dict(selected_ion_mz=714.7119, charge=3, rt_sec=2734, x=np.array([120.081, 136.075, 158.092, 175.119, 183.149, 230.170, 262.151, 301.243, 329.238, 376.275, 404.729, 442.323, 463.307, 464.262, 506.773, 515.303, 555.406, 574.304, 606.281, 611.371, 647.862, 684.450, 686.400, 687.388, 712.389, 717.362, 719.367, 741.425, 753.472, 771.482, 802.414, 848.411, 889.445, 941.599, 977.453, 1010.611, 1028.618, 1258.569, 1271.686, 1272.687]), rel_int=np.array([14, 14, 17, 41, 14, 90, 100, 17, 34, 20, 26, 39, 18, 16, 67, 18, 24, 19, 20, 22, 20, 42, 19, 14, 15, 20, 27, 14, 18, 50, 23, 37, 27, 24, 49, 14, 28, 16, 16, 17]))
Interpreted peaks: 175.119 = y(1), 262.151 = y(2), 606.281 = y(5), 719.367 = y(6), 848.411 = y(7), 977.453 = y(8), 1258.569 = y(11), 329.238 = b(1), 442.323 = b(2), 555.406 = b(3), 684.450 = b(4), 771.482 = b(5), 1028.618 = b(8), 647.862 = b(10)++, 712.389 = b(11)++, 158.092 = y(1)-NH3, 753.472 = b(5)-H2O, 1010.611 = b(8)-H2O, 301.243 = a(1), 230.170 = whole tag
ID: [+229.1629]-VLLESIGSHEELTQDSR [near certain, 99%]
Chemical formula: C88[13C]4H153N24[15N]O33 | Calculated mass: 2141.1167 Da | Error: -1.3 ppm | Intensity explained: 62% | Backbone bonds with an ion: 13 of 16 | Organism: Homo sapiens | Precursor neutral mass: 2141.114 Da | Residues the ladder does not order: G7-S8, T13-D15

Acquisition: The sample was sourced from Homo sapiens. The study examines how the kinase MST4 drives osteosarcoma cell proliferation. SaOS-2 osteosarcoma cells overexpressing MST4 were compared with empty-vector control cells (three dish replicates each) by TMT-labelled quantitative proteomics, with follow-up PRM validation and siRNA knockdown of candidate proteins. The sample: strain: SaOS-2; material: osteosarcoma cells; tmt mix: MST4 overexpression and empty vector control, three replicates each. Digestion of the proteins employed trypsin. Instrument: Orbitrap Fusion; fragmentation: HCD.